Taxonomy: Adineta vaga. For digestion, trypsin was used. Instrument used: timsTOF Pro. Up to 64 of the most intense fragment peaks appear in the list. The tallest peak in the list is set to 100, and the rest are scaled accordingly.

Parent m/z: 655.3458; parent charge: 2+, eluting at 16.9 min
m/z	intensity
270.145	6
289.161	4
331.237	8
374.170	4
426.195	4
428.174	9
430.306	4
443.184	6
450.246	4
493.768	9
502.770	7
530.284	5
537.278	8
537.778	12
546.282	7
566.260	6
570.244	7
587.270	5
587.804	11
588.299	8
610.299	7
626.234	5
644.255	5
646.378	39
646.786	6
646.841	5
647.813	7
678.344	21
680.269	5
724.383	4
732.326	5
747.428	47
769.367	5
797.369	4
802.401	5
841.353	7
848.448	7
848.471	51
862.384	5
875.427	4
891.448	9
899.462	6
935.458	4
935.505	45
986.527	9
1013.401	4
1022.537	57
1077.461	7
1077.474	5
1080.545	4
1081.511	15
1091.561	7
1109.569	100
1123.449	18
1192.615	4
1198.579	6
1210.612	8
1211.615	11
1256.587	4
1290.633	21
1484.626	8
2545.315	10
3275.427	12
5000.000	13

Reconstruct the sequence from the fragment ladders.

The precursor's neutral mass is 1308.677 Da, given m/z 655.3458 and charge 2+.

Series: y; read from: C-terminus; start: water plus a proton (19.018):
y(n) 331.237: +312.219 = a mass that would fit R + R
y(n) 430.306: +99.069 = V
y(n) 646.378: +216.072 = a gap that could be D + T, or E + S
y(n) 747.428: +101.050 = T
y(n) 848.471: +101.043 = T
y(n) 935.505: +87.034 = S
y(n) 1022.537: +87.032 = S
y(n) 1109.569: +87.032 = S
y(n) 1210.612: +101.043 = T
Taking the last y ion from MH+ leaves 99.07 = V

Combined: VTSSSTT[216.072 Da]V[312.219 Da]. These steps give only the mass of each gap.

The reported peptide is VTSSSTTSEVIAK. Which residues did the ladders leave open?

216.072: SE, 216.075 by calculation
312.219: IAK, 312.216 by calculation
Whole peptide: calculated 1308.677 Da, measured 1308.677.

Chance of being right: 0.99
Fragment annotation: 1109.57 (y11), 1022.54 (y10), 848.47 (y8), 747.43 (y7), 935.51 (y9), 646.38 (y6), 1211.62 (y12 13C), 331.24 (y3), 1210.61 (y12), 502.77 (y10-H2O^2), 546.28 (y11-H2O^2), 1091.56 (y11-H2O), 270.15 (b3-H2O), 862.38 (b9-H2O), 646.84 (parent-NH3^2), 430.31 (y4), 1192.62 (y12-H2O)